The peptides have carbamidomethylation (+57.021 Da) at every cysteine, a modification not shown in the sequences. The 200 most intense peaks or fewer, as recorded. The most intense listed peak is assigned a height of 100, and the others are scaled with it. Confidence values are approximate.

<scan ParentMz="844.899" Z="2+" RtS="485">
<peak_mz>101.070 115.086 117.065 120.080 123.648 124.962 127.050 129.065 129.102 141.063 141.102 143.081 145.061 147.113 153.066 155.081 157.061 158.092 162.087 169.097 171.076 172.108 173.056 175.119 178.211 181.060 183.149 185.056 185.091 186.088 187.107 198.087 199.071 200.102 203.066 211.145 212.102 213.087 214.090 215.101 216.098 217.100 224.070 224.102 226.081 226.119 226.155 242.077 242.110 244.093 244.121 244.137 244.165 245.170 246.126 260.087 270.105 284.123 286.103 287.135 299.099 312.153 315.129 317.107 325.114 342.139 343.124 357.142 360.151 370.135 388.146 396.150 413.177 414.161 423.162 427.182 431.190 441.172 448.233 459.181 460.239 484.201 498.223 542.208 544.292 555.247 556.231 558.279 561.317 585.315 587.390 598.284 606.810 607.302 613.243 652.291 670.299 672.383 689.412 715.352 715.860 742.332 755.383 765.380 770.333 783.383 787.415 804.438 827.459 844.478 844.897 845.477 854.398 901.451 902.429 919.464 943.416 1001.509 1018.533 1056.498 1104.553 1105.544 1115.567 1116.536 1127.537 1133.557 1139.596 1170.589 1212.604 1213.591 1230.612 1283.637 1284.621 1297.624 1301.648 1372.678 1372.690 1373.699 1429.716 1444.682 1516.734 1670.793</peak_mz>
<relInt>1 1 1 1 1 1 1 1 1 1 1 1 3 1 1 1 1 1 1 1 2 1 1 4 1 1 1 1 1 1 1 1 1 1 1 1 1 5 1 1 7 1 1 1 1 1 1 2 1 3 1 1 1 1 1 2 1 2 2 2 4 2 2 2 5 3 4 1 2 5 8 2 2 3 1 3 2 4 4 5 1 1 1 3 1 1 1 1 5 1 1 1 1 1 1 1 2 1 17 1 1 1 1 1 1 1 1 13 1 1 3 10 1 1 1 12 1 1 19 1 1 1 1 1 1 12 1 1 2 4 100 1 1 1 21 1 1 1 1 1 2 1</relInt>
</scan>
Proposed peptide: GDSGAAPDVDDKLCLR
Assignment confidence: almost certain
Neutral mass: 1687.783 Da
Order not fixed by the main ion series: G1-D2, C14-L15
What each peak is: 175.12 y1 +R, 448.23 y3 +CL, 561.32 y4 +L, 689.41 y5 +K, 804.44 y6 +D, 919.46 y7 +D, 1018.53 y8 +V, 1133.56 y9 +D, 1230.61 y10 +P, 1301.65 y11 +A, 1372.69 y12 +A, 1429.72 y13 +G, 715.35 y13++, 1516.73 y14 +S, 173.06 b2 +GD, 260.09 b3 +S, 317.11 b4 +G, 388.15 b5 +A, 459.18 b6 +A, 556.23 b7 +P, 770.33 b9 +DV, 158.09 y1-NH3, 544.29 y4-NH3, 672.38 y5-NH3, 787.42 y6-NH3, 901.45 y7-H2O, 1001.51 y8-NH3, 1116.54 y9-NH3, 558.28 y9-H2O++, 1212.60 y10-H2O, 1213.59 y10-NH3, 606.81 y10-H2O++, 607.30 y10-NH3++, 1283.64 y11-H2O, 1284.62 y11-NH3, 242.08 b3-H2O, 299.10 b4-H2O, 370.14 b5-H2O, 441.17 b6-H2O, 145.06 a2, 360.15 a5, 431.19 a6, 742.33 a9, 844.90 precursor++, 101.07 int(GA-CO), 115.09 int(AA-CO), 129.07 int(GA), 141.10 int(AP-CO), 143.08 int(AA), 169.10 int(AP), 185.06 int(DS-H2O), 185.09 int(PD-CO), 187.11 int(DV-CO), 198.09 int(SGA-H2O), 200.10 int(GAA), 203.07 int(DS), 213.09 int(PD), 215.10 int(DV), 216.10 int(SGA), 284.12 int(APD), 287.14 int(SGAA), 312.15 int(PDV), 427.18 int(PDVD), 542.21 int(PDVDD), 670.30 int(PDVDDK), 214.09 int(PD) M+1, 217.10 int(SGA) M+1, 715.86 y13++ M+1, 1373.70 y12 M+1

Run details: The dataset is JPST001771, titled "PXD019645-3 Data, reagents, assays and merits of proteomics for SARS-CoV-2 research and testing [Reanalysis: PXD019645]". Sample conditions: material: cells. The protein sample was treated with trypsin for digestion. The instrument in this experiment was Orbitrap Fusion Lumos.